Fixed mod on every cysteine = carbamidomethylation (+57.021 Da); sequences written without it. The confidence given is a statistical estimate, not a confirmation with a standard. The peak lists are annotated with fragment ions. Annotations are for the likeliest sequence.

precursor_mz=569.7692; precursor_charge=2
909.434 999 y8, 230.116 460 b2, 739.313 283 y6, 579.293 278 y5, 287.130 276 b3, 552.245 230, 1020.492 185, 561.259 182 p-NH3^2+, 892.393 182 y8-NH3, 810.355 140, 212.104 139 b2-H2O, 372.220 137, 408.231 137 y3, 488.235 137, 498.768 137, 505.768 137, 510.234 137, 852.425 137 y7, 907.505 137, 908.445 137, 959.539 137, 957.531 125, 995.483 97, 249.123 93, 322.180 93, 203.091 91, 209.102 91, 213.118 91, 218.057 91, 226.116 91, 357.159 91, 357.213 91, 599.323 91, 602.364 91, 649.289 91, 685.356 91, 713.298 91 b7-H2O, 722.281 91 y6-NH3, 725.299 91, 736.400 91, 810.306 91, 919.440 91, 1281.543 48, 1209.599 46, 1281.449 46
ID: TQGLCGNFNK
Posterior probability: 99%
Modifications: only the fixed ones
Formula: C47H75N15O16S
Mass error: +0.1 ppm
Share of listed intensity explained: 48%
Backbone bonds with an ion: 5 of 9
Residues whose order the peaks leave open: T1-Q2, G6-N7, F8-K10

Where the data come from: Taxon: Oncorhynchus mykiss. Sample conditions: material: posterior intestinal mucosa; treatment: mock exposure (sterile tryptic soya broth); time: 3 days post exposure; extract: FASP tryptic digest. The digesting enzyme was trypsin. Mass spectrometer used: TripleTOF 5600.